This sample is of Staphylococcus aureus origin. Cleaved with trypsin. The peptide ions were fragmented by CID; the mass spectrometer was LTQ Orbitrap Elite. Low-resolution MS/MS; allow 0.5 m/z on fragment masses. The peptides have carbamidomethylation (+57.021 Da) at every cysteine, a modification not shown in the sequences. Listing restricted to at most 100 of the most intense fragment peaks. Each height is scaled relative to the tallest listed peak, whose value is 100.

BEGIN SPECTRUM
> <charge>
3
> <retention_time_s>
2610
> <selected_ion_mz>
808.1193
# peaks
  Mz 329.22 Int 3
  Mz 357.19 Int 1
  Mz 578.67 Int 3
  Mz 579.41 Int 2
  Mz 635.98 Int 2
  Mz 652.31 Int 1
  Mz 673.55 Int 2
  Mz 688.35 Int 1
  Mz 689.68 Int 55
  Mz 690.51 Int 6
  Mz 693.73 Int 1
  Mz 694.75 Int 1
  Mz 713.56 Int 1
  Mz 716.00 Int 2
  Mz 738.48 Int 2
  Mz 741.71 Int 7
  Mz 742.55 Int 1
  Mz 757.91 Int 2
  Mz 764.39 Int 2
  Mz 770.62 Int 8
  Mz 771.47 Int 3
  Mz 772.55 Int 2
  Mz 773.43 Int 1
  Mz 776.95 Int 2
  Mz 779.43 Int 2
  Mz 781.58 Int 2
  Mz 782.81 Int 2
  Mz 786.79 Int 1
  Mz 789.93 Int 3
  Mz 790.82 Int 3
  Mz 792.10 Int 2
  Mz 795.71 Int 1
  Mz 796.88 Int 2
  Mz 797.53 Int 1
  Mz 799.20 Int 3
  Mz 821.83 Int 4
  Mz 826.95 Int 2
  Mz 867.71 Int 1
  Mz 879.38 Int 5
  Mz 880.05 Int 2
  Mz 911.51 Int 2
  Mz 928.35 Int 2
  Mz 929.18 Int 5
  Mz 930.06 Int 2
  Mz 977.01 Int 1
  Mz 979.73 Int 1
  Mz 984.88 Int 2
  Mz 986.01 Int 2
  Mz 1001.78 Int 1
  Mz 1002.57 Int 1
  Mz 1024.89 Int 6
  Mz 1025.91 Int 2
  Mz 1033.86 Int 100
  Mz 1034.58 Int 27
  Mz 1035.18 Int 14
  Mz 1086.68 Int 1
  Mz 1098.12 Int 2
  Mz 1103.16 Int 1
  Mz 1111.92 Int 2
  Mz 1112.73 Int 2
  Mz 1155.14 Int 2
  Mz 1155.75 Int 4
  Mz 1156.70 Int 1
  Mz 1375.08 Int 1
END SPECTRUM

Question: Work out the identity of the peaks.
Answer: 673.55 y6 | 1155.75 y10 | 821.83 y14++ | 879.38 y15++ +D | 1033.86 y18++ +PIV | 689.68 y18+++ | 1111.92 y20++ +GV | 741.71 y20+++ | 1155.14 y21++ +S | 770.62 y21+++ | 329.22 a4 | 1156.70 y10 isotope

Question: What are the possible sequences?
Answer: ISGVPIVDNKEDRNLVGILTNR (firm, 99%)

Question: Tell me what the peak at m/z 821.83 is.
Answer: The peak at m/z 821.83 comes from y14++, that is, the last 14 residues (NKEDRNLVGILTNR), charge 2+.

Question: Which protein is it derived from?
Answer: Inosine-5'-monophosphate dehydrogenase (guaB, P65169), residues 120 to 141.

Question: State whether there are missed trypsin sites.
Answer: Total missed: 2 (after K10 and R13).